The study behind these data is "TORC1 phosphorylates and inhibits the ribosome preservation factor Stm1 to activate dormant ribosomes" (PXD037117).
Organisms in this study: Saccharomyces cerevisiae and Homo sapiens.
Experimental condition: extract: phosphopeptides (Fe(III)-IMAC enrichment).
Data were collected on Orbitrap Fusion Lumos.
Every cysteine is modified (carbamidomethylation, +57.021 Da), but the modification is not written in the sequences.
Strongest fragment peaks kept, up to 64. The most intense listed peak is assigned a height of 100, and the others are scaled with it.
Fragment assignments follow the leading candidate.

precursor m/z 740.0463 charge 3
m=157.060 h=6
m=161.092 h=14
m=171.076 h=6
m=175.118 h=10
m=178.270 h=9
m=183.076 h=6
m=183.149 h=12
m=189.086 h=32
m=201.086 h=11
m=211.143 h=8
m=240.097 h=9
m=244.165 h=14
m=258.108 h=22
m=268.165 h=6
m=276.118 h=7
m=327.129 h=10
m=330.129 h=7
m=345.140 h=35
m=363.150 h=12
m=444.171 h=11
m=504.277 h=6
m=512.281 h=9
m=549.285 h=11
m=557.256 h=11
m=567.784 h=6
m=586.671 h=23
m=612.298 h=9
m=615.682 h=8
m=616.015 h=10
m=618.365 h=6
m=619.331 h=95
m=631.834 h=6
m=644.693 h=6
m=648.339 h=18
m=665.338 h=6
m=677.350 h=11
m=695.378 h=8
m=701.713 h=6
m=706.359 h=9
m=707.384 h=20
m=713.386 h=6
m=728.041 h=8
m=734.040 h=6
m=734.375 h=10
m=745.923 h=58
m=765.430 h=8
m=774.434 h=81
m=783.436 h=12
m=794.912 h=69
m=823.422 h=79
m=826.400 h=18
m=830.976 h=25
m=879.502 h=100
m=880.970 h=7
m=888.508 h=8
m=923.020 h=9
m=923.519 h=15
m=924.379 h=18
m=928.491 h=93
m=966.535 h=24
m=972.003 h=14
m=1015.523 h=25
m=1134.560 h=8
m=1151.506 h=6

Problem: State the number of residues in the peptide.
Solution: Number of residues: 21.

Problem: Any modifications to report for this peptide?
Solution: Yes; phosphorylation on S16.

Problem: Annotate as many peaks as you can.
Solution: 879.502 -> y17-H3PO4²⁺, 928.491 -> y17²⁺, 774.434 -> y15-H3PO4²⁺, 823.422 -> y15²⁺, 794.912 -> y14²⁺, 745.923 -> y14-H3PO4²⁺, 345.140 -> b4-H2O, 189.086 -> b2, 1015.523 -> y19²⁺, 830.976 -> y16-H3PO4²⁺, 966.535 -> y19-H3PO4²⁺, 258.108 -> b3-H2O, 707.384 -> parent-H3PO4³⁺, 648.339 -> y18³⁺, 923.519 -> y18-H3PO4²⁺ 13C, 161.092 -> a2, 972.003 -> y18²⁺, 183.149 -> int. PL-CO, 783.436 -> y7-H3PO4, 363.150 -> b4, 677.350 -> y19³⁺, 734.375 -> parent-NH3³⁺, 175.118 -> y1, 706.359 -> y20³⁺, 612.298 -> b7-H2O, 923.020 -> y18-H3PO4²⁺, 1134.560 -> y9, 211.143 -> int. PL, 276.118 -> b3, 618.365 -> y11-H3PO4²⁺, 734.040 -> parent-H2O³⁺, 631.834 -> y10²⁺, 504.277 -> y4, 567.784 -> y9²⁺, 171.076 -> b2-H2O, 268.165 -> int. PLG

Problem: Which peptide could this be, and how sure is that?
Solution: {"TSSSPLGPSAAKPRPS[Phospho]LLSER": "90%", "TSSSPLGPSAAKPRPSLLS[Phospho]ER": "5%"}
Same sequence; the site is what is uncertain.